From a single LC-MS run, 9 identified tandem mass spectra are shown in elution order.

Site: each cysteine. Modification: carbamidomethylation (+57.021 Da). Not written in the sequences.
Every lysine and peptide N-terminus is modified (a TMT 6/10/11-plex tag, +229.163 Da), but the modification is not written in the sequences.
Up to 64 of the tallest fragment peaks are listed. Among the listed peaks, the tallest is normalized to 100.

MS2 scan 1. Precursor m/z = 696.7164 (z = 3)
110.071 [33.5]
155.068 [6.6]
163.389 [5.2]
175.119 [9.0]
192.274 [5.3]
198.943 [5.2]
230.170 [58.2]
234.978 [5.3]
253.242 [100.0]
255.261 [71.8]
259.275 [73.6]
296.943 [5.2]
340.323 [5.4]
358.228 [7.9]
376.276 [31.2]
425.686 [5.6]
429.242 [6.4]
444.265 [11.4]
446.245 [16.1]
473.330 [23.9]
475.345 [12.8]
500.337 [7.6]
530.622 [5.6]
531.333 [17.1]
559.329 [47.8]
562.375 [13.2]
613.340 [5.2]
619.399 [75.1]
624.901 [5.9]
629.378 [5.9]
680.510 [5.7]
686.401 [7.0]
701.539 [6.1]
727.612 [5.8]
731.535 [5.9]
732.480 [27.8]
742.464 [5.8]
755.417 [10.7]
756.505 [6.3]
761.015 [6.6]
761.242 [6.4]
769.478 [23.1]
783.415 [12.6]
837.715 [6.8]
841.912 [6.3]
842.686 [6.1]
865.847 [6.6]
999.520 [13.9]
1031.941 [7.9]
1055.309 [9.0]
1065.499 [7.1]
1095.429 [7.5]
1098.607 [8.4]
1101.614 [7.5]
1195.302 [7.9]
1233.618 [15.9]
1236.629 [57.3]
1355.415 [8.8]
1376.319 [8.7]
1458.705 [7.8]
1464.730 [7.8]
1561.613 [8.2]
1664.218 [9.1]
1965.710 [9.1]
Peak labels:
m/z 110.071: imm H
m/z 230.170: cleaved tag
m/z 358.228: y5-NH3++
m/z 376.276: y1
m/z 446.245: b2
m/z 475.345: y2
m/z 531.333: a3
m/z 559.329: b3
m/z 562.375: y3
m/z 619.399: y4
m/z 732.480: y5
m/z 783.415: b5
Assignment: ESIHSETTNQLGSVK (secure)
Precursor error: +0.4 ppm
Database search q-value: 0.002
From protein: EF-hand domain-containing protein (MGAL_10B057495, A0A8B6G050)
Precursor neutral mass: 2087.127 Da

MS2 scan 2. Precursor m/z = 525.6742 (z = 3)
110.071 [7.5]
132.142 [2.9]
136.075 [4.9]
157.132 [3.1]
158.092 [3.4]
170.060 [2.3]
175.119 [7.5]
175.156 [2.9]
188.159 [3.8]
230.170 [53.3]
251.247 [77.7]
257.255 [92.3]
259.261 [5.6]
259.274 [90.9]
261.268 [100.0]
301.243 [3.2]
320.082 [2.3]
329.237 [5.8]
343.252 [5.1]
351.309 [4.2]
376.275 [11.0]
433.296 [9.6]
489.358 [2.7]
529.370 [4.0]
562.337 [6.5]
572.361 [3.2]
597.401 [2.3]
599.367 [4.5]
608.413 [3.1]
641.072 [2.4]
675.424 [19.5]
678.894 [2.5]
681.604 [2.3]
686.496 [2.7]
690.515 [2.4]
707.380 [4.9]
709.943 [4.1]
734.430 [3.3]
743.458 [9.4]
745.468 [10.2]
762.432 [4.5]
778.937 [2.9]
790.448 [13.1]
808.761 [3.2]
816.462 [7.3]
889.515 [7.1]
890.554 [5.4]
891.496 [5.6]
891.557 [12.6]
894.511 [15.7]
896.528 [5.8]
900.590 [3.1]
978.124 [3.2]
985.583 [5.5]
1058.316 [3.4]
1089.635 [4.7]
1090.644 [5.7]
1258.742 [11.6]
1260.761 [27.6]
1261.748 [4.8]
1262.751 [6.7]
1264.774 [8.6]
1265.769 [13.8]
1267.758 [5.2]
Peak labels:
m/z 230.170: cleaved tag
m/z 301.243: a1
m/z 329.237: b1
m/z 376.275: y1
m/z 433.296: y2
m/z 562.337: y3
m/z 675.424: y4
m/z 686.496: b2
m/z 790.448: y5
m/z 889.515: y6
m/z 900.590: b4
Assignment: VKVDIEGK (probable)
Precursor error: -0.3 ppm
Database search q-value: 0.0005
From protein: Calcium uniporter protein (MGAL_10B070744, A0A8B6EVC3)
Precursor neutral mass: 1574.001 Da

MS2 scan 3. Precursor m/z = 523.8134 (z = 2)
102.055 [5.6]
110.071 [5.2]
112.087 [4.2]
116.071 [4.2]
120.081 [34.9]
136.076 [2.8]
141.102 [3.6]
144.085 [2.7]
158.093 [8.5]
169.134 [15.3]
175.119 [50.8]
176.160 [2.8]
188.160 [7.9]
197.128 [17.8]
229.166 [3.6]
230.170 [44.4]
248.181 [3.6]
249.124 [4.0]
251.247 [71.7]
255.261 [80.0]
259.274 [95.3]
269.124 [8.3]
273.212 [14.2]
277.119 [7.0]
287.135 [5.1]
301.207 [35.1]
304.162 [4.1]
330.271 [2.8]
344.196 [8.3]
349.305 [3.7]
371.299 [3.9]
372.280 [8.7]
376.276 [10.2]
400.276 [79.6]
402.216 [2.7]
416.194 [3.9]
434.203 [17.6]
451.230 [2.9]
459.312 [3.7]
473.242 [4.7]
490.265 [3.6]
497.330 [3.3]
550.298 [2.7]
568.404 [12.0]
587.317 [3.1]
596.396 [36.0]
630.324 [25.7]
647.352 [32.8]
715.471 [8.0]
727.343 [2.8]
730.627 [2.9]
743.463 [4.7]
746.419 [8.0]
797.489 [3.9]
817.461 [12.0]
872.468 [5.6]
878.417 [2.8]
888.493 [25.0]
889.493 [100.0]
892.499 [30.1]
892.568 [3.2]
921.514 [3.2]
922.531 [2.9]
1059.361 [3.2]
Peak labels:
m/z 102.055: imm E
m/z 112.087: imm R-NH3
m/z 120.081: imm F
m/z 158.093: y1-NH3
m/z 175.119: y1
m/z 230.170: cleaved tag
m/z 273.212: a1
m/z 287.135: y2-NH3
m/z 301.207: b1
m/z 304.162: y2
m/z 344.196: internal-PVF
m/z 372.280: a2
m/z 400.276: b2
m/z 434.203: y3-NH3
m/z 451.230: y3
m/z 473.242: internal-PVFE
m/z 497.330: b3
m/z 550.298: y4
m/z 568.404: a4
m/z 596.396: b4
m/z 630.324: y5-NH3
m/z 647.352: y5
m/z 715.471: a5
m/z 743.463: b5
m/z 746.419: y6
Assignment: AVPVFER (secure)
Precursor error: -0.1 ppm
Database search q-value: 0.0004
From protein: VWFA domain-containing protein (MGAL_10B045153, A0A8B6F364)
Precursor neutral mass: 1045.612 Da

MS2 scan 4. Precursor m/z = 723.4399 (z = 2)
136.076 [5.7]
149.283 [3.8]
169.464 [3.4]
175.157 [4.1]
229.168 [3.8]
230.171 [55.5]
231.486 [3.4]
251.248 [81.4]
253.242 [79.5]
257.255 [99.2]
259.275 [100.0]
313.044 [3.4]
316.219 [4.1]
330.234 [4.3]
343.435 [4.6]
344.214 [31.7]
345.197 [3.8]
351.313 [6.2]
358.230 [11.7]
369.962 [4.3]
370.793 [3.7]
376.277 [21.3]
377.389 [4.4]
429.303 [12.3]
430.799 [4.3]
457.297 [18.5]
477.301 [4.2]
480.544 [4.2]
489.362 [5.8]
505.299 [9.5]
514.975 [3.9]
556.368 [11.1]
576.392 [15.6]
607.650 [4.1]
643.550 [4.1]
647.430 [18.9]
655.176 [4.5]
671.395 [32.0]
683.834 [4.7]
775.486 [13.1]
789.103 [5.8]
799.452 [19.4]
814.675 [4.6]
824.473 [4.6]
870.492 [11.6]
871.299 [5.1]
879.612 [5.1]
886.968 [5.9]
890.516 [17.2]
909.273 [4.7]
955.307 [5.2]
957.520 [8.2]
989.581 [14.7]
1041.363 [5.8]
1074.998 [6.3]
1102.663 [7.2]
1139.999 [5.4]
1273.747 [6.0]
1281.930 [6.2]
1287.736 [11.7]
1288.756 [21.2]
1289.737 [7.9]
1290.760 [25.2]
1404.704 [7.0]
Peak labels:
m/z 230.171: cleaved tag
m/z 316.219: a1
m/z 344.214: b1
m/z 376.277: y1
m/z 429.303: a2
m/z 457.297: b2
m/z 489.362: y2
m/z 556.368: b3
m/z 576.392: y3
m/z 647.430: y4
m/z 671.395: b4
m/z 775.486: y5
m/z 799.452: b5
m/z 870.492: b6
m/z 890.516: y6
m/z 957.520: b7
m/z 989.581: y7
m/z 1102.663: y8
Assignment: NIVDQASLK (secure)
Precursor error: -0.2 ppm
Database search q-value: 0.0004
From protein: ATPase ASNA1 homolog (MGAL_10B034514, A0A8B6GEY3)
Precursor neutral mass: 1444.865 Da

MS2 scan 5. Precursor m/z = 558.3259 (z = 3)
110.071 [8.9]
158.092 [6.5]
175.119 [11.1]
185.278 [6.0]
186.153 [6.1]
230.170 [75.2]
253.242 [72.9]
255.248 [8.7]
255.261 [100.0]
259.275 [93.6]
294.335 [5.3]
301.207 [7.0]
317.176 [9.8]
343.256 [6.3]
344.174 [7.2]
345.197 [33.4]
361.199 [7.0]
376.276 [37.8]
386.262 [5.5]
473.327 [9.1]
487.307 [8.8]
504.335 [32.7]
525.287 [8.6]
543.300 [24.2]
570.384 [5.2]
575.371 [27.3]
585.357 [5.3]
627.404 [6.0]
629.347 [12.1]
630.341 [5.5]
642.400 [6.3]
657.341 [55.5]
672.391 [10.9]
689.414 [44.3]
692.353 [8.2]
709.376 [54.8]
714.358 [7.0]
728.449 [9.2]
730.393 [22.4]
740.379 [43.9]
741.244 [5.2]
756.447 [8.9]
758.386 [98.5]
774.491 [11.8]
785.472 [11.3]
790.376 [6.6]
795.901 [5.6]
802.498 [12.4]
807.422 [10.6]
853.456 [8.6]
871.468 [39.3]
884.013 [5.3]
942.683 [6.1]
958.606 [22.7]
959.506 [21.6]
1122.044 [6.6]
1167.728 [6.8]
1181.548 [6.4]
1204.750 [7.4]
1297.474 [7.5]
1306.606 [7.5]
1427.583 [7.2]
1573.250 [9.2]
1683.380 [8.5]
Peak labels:
m/z 230.170: cleaved tag
m/z 345.197: b1
m/z 376.276: y1
m/z 487.307: y2-NH3
m/z 504.335: y2
m/z 525.287: b3-H2O
m/z 543.300: b3
m/z 575.371: y3
m/z 629.347: a4
m/z 657.341: b4
m/z 672.391: y4-NH3
m/z 689.414: y4
m/z 730.393: a5
m/z 740.379: b5-H2O
m/z 758.386: b5
m/z 785.472: y5-NH3
m/z 802.498: y5
m/z 853.456: b6-H2O
m/z 871.468: b6
Assignment: DPTNTLINAQK (secure)
Precursor error: -0.2 ppm
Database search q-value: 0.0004
From protein: Collagen, type VI, alpha (MGAL_10B046108, A0A8B6EL31)
Precursor neutral mass: 1671.956 Da

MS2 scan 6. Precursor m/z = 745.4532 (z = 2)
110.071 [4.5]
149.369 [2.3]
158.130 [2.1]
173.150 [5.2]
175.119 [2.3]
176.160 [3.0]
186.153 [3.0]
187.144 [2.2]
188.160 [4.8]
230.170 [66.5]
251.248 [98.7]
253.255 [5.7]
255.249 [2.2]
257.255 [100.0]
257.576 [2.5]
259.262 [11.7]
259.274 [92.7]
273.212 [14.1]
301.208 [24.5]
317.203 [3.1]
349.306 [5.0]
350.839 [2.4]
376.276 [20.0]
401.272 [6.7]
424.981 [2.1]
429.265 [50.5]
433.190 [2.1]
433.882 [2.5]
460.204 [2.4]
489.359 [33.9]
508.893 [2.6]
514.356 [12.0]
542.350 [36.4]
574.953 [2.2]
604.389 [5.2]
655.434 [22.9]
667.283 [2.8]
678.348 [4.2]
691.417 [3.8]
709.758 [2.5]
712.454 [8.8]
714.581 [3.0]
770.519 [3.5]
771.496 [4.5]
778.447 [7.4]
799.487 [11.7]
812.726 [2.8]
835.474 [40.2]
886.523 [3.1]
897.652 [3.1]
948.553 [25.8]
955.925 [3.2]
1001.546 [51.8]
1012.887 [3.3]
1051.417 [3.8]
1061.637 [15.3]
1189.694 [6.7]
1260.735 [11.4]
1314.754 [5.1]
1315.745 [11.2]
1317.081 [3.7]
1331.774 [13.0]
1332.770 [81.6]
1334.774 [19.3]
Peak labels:
m/z 230.170: cleaved tag
m/z 273.212: a1
m/z 301.208: b1
m/z 376.276: y1
m/z 401.272: a2
m/z 429.265: b2
m/z 489.359: y2
m/z 514.356: a3
m/z 542.350: b3
m/z 604.389: y3
m/z 655.434: b4
m/z 691.417: y4
m/z 712.454: b5
m/z 771.496: a6
m/z 778.447: y5
m/z 799.487: b6
m/z 835.474: y6
m/z 886.523: b7
m/z 948.553: y7
m/z 1001.546: b8
m/z 1061.637: y8
m/z 1189.694: y9
Assignment: AQLLGSSDIK (secure)
Precursor error: +0.1 ppm
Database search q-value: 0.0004
From protein: Coiled-coil domain-containing protein 170 (MGAL_10B083858, A0A8B6BSQ3)
Precursor neutral mass: 1488.892 Da

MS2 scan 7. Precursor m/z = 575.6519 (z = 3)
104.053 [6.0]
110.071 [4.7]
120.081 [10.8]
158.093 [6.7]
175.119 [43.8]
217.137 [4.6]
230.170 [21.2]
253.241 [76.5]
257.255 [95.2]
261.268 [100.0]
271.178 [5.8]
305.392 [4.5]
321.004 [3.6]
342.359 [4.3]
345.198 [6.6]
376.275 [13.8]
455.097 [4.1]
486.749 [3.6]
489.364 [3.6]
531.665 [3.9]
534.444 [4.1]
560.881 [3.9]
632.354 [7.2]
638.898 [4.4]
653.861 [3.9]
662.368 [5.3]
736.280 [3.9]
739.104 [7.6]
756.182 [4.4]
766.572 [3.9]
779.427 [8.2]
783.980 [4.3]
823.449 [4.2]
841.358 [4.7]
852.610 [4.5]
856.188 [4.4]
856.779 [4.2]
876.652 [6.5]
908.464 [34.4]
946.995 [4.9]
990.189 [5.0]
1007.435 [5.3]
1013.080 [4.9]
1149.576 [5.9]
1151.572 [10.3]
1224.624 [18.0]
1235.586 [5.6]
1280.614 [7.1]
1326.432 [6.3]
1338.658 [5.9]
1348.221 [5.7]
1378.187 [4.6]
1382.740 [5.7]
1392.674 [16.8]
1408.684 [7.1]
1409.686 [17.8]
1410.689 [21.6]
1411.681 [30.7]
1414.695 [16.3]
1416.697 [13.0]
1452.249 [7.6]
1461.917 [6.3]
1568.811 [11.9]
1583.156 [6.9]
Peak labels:
m/z 104.053: imm M
m/z 120.081: imm F
m/z 158.093: y1-NH3
m/z 175.119: y1
m/z 230.170: cleaved tag
m/z 271.178: y2-NH3
m/z 345.198: b1
m/z 632.354: y5
m/z 653.861: b7++
m/z 779.427: y6
m/z 908.464: y7
Assignment: DKDEFVNMLR (secure)
Precursor error: +0.3 ppm
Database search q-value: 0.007
From protein: Eukaryotic translation initiation factor 3 subunit A (MGAL_10B047468, A0A8B6EYI6)
Precursor neutral mass: 1723.934 Da

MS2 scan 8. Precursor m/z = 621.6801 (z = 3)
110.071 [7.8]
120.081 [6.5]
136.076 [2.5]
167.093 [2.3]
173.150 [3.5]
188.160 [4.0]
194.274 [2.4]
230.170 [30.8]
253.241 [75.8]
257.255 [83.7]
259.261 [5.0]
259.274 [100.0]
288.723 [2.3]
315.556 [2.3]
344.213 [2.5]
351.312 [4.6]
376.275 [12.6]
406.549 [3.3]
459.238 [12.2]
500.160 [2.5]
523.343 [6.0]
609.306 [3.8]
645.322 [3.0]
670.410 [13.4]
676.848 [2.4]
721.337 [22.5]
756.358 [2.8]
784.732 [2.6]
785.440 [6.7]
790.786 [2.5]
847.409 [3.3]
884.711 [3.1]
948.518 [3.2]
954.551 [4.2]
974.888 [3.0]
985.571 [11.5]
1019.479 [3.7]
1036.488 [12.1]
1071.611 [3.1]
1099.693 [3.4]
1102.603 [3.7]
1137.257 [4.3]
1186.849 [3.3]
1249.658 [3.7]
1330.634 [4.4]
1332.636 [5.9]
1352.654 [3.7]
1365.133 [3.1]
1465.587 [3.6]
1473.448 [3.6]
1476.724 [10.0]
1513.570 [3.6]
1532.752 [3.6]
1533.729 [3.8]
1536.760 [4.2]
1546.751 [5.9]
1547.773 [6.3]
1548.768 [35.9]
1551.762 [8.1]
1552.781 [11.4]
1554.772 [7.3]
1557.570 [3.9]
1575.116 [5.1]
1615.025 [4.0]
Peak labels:
m/z 120.081: imm F
m/z 230.170: cleaved tag
m/z 344.213: b1
m/z 376.275: y1
m/z 459.238: b2
m/z 523.343: y2
m/z 670.410: y3
m/z 721.337: b4
m/z 785.440: y4
Assignment: NDFDKDFFK (probable)
Precursor error: +0.1 ppm
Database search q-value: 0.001
Precursor neutral mass: 1862.018 Da

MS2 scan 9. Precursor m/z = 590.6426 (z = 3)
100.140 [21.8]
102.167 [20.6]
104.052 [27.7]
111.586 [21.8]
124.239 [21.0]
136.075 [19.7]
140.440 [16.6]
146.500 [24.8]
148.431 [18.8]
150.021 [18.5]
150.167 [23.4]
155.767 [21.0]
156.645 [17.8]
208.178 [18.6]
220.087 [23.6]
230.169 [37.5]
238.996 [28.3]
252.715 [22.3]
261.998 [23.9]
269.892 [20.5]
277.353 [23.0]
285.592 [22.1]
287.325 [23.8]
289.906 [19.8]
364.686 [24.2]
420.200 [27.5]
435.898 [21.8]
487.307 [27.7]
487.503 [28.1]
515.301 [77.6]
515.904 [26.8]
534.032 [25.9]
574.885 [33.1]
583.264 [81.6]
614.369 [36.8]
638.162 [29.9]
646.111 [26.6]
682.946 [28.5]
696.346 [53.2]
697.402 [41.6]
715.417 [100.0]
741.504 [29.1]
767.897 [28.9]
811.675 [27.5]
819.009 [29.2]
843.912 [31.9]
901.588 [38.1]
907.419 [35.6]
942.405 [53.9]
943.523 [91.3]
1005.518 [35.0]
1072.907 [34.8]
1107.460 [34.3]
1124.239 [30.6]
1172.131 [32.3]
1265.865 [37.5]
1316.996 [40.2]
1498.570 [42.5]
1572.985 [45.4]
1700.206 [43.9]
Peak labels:
m/z 104.052: imm M
m/z 136.075: imm Y
m/z 230.169: cleaved tag
m/z 420.200: y4
m/z 487.307: a3
m/z 515.301: b3
m/z 583.264: y5
m/z 614.369: b4
m/z 696.346: y6
m/z 697.402: b5-H2O
m/z 715.417: b5
m/z 942.405: y8
m/z 943.523: b7
Assignment: VGEVTLDMIYGGMR (secure)
Precursor error: +0.3 ppm
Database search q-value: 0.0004
From protein: Citrate synthase (MGAL_10B048303, A0A8B6C153)
Precursor neutral mass: 1768.906 Da

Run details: The sample was sourced from Mytilus galloprovincialis. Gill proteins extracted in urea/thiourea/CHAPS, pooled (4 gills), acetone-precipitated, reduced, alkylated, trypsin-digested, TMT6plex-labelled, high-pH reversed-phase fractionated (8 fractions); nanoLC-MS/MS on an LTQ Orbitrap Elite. Recorded for this sample: run type: fraction series; material: gills; mixed conditions: control, solvent control (acetone) and TDCPP 10 µg/L at 7 and 28 days; extract: high pH reversed-phase peptide fraction; fraction: fraction 5. The enzyme used for digestion was trypsin. Spectra from LTQ Orbitrap Elite.